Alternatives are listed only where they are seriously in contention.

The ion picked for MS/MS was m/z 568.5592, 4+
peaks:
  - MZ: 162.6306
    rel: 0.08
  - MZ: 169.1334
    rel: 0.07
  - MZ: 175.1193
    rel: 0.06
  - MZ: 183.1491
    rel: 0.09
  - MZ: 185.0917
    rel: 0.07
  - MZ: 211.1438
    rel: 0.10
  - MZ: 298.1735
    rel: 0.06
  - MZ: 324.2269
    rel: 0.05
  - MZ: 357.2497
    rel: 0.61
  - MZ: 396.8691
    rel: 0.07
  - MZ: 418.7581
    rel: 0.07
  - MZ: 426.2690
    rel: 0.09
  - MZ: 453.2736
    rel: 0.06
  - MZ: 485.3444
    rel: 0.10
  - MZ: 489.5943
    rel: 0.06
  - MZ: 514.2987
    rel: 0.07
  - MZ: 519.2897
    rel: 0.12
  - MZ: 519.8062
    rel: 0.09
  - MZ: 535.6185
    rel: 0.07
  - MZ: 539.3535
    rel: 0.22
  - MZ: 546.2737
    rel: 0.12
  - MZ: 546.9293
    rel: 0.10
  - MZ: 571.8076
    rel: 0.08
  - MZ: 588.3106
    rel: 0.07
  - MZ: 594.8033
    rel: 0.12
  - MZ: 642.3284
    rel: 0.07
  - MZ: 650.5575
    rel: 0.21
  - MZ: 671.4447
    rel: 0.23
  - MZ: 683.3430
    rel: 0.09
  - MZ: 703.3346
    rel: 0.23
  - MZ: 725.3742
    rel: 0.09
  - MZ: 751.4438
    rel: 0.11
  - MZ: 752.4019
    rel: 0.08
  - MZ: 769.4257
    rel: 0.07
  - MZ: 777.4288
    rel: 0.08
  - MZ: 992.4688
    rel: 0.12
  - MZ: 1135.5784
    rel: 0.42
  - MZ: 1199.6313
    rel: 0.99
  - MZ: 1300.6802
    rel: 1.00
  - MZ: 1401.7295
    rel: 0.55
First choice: KSPLIETTTTGDNNQSVKPLK (prob. 99%)
Error: -1.8 ppm; Backbone bonds with an ion: 10 of 20; Order taken from the database: K1-L4, E6-T8, N13-Q15, S16-V17, P19-K21
Annotated peaks: internal-PL-28 = 183.15, internal-SP = 185.09, internal-PL = 211.14, internal-SPL = 298.17, internal-PLI = 324.23, y3 = 357.25, b4 = 426.27, y4 = 485.34, y9(2+) = 514.30, b5 = 539.35, y10(2+) = 571.81, y12-17(2+) = 642.33, y6 = 671.44, b7-18 = 751.44, y11 = 1199.63, y12 = 1300.68, y13 = 1401.73

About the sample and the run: The sample is from Carassius carassius. Conditions of this sample: material: brain; extract: phosphopeptides (TiO2 enrichment). The enzyme used for digestion was trypsin. The instrument in this experiment was Q Exactive.